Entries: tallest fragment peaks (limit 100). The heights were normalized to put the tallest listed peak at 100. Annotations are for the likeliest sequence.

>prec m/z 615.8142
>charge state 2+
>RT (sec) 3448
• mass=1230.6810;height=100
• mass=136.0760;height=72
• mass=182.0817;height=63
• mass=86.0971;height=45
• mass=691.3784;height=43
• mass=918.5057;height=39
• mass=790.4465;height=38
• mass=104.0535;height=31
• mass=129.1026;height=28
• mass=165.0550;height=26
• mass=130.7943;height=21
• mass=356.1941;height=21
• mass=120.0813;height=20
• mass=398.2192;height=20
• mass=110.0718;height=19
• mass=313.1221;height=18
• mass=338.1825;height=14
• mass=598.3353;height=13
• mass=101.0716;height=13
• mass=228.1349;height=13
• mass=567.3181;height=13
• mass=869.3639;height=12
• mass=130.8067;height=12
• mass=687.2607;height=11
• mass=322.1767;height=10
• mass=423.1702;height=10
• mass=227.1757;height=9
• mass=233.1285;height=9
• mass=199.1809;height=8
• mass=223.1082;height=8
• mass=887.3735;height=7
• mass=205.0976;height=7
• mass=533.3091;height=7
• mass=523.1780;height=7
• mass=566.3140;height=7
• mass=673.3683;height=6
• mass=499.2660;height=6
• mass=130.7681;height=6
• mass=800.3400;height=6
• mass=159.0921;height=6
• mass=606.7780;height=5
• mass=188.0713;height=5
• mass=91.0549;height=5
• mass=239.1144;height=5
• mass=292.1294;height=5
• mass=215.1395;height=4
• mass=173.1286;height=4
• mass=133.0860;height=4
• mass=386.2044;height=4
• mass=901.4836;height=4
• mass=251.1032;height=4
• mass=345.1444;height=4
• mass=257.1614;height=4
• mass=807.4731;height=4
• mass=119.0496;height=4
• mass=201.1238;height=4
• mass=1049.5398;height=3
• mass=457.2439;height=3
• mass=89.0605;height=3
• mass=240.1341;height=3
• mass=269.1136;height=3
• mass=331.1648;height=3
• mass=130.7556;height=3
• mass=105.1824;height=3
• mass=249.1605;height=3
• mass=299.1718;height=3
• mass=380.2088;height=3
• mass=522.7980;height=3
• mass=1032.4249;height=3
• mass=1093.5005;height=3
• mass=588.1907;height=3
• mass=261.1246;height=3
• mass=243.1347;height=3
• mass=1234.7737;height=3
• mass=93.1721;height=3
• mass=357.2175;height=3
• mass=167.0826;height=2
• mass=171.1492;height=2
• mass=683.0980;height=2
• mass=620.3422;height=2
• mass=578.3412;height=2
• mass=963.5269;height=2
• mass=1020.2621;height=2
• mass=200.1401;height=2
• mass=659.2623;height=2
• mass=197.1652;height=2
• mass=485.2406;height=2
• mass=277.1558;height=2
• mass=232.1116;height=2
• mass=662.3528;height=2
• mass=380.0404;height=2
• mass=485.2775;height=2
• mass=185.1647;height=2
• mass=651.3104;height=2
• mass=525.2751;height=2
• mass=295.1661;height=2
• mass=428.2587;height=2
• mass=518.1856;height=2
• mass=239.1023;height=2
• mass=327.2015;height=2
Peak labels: 182.0817: y1 +Y; 313.1221: y2 +M; 257.1614: b2 +KQ; 533.3091: b4 +YI; 620.3422: b5 +S; 691.3784: b6 +A; 790.4465: b7 +V; 918.5057: b8 +Q; 1049.5398: b9 +M; 525.2751: b9++; 423.1702: y3-H2O; 240.1341: b2-NH3; 673.3683: b6-H2O; 901.4836: b8-NH3; 299.1718: int. AVQ; 386.2044: int. SAVQ; 86.0971: imm. L/I; 101.0716: imm. Q; 104.0535: imm. M; 136.0760: imm. Y
What it could be: {"KQYISAVQMY": 0.99}
Mods: none
Chemical formula: C56H87N13O16S
Explained intensity: 41%
Protein's organism: Homo sapiens

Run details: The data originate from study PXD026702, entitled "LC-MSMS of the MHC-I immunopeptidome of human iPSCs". Material from Homo sapiens was analysed. Cell pellets lysed in detergent buffer, MHC-I complexes immunoprecipitated with W6/32 beads, acid-eluted, peptides desalted on C18 stage tips; nanoLC C18 (56 or 106 min gradient) on Q Exactive HF, positive mode, top-20 DDA. Experimental condition: strain: Fibro-iPSC; material: cells; treatment: interferon gamma; dose: 40 ng/mL; time: 72 hours; extract: MHC class I immunoprecipitation (W6/32). Digestion protocol: none (no protease). Acquired on Q Exactive HF.